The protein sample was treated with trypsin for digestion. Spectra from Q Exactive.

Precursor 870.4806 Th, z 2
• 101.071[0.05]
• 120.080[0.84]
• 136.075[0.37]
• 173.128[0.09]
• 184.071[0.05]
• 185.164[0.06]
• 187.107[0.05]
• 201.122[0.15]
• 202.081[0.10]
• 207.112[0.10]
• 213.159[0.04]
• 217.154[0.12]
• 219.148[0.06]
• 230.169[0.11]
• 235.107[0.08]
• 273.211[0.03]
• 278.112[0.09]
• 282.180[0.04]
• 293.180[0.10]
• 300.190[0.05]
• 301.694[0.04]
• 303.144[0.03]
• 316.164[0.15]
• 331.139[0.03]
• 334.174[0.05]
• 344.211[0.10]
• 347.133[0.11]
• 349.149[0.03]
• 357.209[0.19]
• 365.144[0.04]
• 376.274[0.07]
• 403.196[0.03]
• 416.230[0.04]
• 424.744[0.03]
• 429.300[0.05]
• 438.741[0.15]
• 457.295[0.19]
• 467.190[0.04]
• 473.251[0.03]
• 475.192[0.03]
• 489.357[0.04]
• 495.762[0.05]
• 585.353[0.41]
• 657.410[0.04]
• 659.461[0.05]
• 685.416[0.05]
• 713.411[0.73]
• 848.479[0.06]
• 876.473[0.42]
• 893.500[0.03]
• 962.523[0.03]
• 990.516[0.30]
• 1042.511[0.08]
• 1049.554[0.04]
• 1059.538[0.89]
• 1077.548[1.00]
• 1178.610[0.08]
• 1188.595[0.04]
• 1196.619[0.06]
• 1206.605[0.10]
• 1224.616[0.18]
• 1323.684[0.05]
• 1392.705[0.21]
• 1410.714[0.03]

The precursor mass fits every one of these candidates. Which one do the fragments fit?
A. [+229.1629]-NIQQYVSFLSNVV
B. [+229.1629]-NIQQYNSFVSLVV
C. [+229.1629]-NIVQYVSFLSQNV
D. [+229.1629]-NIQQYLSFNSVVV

B, peptide [+229.1629]-NIQQYNSFVSLVV.

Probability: 99%
Annotation:
m/z 217.154: y2
m/z 344.211: b1
m/z 457.295: b2
m/z 585.353: b3
m/z 713.411: b4
m/z 876.473: b5
m/z 990.516: b6
m/z 1077.548: b7
m/z 1224.616: b8
m/z 1323.684: b9
m/z 1410.714: b10
m/z 1059.538: b7-H2O
m/z 1206.605: b8-H2O
m/z 1392.705: b10-H2O
m/z 429.300: a2
m/z 685.416: a4
m/z 848.479: a5
m/z 962.523: a6
m/z 1049.554: a7
m/z 1196.619: a8
m/z 173.128: SL-CO internal
m/z 184.071: NS-H2O internal
m/z 185.164: LV-CO internal
m/z 187.107: VS internal
m/z 201.122: SL internal
m/z 202.081: NS internal
m/z 207.112: SF-CO internal
m/z 213.159: LV internal
m/z 235.107: SF internal
m/z 278.112: YN internal
m/z 282.180: VSL-H2O internal
m/z 300.190: VSL internal
m/z 316.164: SFV-H2O internal
m/z 331.139: NSF-H2O internal
m/z 334.174: SFV internal
m/z 347.133: YNS-H2O internal
m/z 349.149: NSF internal
m/z 365.144: YNS internal
m/z 101.071: Imm-Q
m/z 120.080: Imm-F
m/z 136.075: Imm-Y
m/z 230.169: intact tag